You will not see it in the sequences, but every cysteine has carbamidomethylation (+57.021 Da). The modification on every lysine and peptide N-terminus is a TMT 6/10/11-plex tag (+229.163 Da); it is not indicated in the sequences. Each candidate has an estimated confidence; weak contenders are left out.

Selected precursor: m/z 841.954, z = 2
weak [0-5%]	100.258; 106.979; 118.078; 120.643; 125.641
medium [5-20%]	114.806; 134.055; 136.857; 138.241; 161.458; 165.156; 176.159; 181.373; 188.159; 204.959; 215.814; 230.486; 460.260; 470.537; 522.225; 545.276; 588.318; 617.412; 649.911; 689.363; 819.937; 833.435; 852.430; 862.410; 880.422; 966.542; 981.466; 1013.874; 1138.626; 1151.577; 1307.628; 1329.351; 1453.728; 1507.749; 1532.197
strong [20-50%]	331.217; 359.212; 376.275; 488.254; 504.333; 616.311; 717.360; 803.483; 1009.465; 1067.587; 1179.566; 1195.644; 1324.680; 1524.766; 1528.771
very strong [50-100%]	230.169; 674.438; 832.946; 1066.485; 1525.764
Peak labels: 376.275 is y1 | 504.333 is y2 | 617.412 is y3 | 674.438 is y4 | 803.483 is y5 | 966.542 is y6 | 1067.587 is y7 | 1138.626 is y8 | 1195.644 is y9 | 1324.680 is y10 | 359.212 is b1 | 488.254 is b2 | 545.276 is b3 | 616.311 is b4 | 717.360 is b5 | 880.422 is b6 | 1009.465 is b7 | 1066.485 is b8 | 1179.566 is b9 | 1307.628 is b10 | 862.410 is b6-H2O | 331.217 is a1 | 460.260 is a2 | 588.318 is a4 | 689.363 is a5 | 852.430 is a6 | 981.466 is a7 | 1151.577 is a9 | 832.946 is precursor-H2O^2 | 833.435 is precursor-NH3^2 | 230.169 is tag ion
Likeliest peptide: EEGATYEGIQK (almost certain)
Mods: only the fixed ones
Elemental formula: C68[13C]8H121N15[15N]2O25
Precursor neutral mass: 1681.893 Da
Termini: one end was not made by the enzyme
Stretches of unproven order: none

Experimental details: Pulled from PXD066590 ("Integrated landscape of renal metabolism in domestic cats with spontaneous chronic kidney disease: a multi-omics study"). The sample analysed here came from Felis catus. Sample conditions: material: kidney cortex. Proteolysis was carried out with trypsin. MS instrument: Orbitrap Fusion Lumos.